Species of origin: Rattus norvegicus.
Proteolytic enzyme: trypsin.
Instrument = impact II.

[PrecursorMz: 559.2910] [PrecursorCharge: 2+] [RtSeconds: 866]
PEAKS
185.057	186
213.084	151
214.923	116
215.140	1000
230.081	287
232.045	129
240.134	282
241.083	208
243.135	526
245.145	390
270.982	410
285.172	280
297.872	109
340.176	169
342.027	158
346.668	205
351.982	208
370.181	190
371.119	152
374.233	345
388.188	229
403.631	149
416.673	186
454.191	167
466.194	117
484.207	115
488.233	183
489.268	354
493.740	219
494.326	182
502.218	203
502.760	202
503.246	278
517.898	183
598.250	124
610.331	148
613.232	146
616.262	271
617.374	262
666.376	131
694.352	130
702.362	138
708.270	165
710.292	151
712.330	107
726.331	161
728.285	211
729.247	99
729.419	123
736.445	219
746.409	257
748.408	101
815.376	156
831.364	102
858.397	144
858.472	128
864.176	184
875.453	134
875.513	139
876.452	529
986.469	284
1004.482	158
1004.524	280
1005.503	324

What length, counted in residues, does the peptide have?
9 residues.

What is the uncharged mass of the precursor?
1116.567 Da, which is the difference m/z − 1.00728 multiplied by 2.

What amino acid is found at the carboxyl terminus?
Lysine, K.

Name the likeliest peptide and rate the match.
IEEEKDNLK, 0.99

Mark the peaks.
215.140 a2+
243.135 b2+
489.268 y4+
493.740 y8-H2O++
502.218 int EEKD
502.760 y8++
617.374 y5+
726.331 b6-H2O+
746.409 y6+
858.397 b7+
875.453 y7+
986.469 y8-H2O+
1004.482 y8+

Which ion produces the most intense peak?
The m/z 215.140 peak is a2+, meaning the first 2 residues (IE), charge 1+, minus CO.

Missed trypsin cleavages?
Missed after K5; count 1.